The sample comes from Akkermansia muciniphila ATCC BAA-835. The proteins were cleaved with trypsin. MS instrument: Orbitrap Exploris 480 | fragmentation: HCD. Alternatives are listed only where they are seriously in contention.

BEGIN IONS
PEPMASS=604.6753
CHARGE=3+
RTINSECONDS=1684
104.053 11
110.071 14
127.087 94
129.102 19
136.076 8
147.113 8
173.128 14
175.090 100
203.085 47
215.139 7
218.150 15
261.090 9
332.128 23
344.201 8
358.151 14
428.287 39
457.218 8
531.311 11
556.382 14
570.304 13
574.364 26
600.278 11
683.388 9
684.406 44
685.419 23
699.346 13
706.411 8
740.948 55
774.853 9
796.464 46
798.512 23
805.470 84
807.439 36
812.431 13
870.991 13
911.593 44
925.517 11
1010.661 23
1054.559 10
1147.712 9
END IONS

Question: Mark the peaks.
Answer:
mz,ion
104.053,imm. M
110.071,imm. H
129.102,y1-H2O
136.076,imm. Y
147.113,y1
175.090,a2
203.085,b2
218.150,y2
261.090,internal-ME
332.128,b3
358.151,internal-GYH
428.287,y4
457.218,internal-GYHV
556.382,y5
574.364,y10++
684.406,y12++
685.419,y6
740.948,y13++
796.464,y14-H2O++
798.512,y7
805.470,y14++
870.991,y15++
911.593,y8
1010.661,y9
1147.712,y10

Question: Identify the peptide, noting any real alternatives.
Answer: AMELGYHVLLEKPIAK
Probability: 99%

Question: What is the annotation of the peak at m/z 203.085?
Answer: m/z 203.085: b2, the first 2 residues (AM), charge 1+.

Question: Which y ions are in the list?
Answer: y1, y2, y4, y5, y6, y7, y8, y9, y10, y12, y13, y14 and y15.

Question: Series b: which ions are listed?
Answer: b2 and b3.

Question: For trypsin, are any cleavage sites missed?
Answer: No missed sites.